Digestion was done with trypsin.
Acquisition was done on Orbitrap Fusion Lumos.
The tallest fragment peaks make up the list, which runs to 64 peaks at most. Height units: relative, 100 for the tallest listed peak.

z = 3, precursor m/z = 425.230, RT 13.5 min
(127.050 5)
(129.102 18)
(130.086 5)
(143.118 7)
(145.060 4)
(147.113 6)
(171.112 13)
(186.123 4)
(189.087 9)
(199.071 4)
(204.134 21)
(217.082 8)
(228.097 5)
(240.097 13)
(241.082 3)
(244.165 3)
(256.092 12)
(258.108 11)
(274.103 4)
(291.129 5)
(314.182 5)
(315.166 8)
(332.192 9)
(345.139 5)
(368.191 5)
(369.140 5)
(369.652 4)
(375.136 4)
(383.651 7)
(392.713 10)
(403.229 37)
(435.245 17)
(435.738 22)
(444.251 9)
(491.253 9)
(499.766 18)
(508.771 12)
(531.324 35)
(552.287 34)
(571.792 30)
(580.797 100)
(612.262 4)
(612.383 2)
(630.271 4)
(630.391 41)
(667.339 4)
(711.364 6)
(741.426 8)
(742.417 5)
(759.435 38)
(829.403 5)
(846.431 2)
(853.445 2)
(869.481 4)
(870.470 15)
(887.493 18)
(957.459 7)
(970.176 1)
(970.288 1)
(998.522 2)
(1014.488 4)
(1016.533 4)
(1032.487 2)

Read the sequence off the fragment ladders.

The precursor sits at m/z 425.230 with charge 3+, so the neutral mass is 1272.668 Da.

Take water plus a proton (19.018) as the start and read the y series from the C-terminus:
y1 147.113: +128.095 = K
y2 204.134: +57.021 = G
y3 332.192: +128.058 = Q
y4 403.229: +71.037 = A
y5 531.324: +128.095 = K
y6 630.391: +99.067 = V
y7 759.435: +129.044 = E
y8 887.493: +128.058 = Q
y9 1016.533: +129.040 = E
Delta mass, final y ion to intact peptide (MH+): 257.14 = a gap that fits E + K, or R + T (order open)

Result: (257.14 Da)EQEVKAQGK, incomplete where a mass is shown.

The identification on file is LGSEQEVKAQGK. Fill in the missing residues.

LGS weighs 257.138, for the gap of 257.14.
Its calculated mass is 1272.667 Da, and the precursor gives 1272.668.

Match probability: 99%
Peak identities:
m/z 127.050: int(GS-H2O)
m/z 129.102: y1-H2O+
m/z 130.086: y1-NH3+
m/z 143.118: a2+
m/z 145.060: int(GS)
m/z 147.113: y1+
m/z 171.112: b2+
m/z 186.123: y2-H2O+
m/z 189.087: int(SE-CO)
m/z 199.071: int(SE-H2O)
m/z 204.134: y2+
m/z 217.082: int(SE)
m/z 240.097: int(EQ-H2O)
m/z 256.092: int(GSE-H2O)
m/z 258.108: int(EQ)
m/z 274.103: int(GSE)
m/z 314.182: y3-H2O+
m/z 315.166: y3-NH3+
m/z 332.192: y3+
m/z 345.139: int(SEQ)
m/z 403.229: y4+
m/z 435.245: y8-H2O++
m/z 435.738: y8-NH3++
m/z 444.251: y8++
m/z 499.766: y9-H2O++
m/z 508.771: y9++
m/z 531.324: y5+
m/z 552.287: y10++
m/z 571.792: y11-H2O++
m/z 580.797: y11++
m/z 630.391: y6+
m/z 741.426: y7-H2O+
m/z 759.435: y7+
m/z 853.445: b8-H2O+
m/z 869.481: y8-H2O+
m/z 870.470: y8-NH3+
m/z 887.493: y8+
m/z 998.522: y9-H2O+
m/z 1016.533: y9+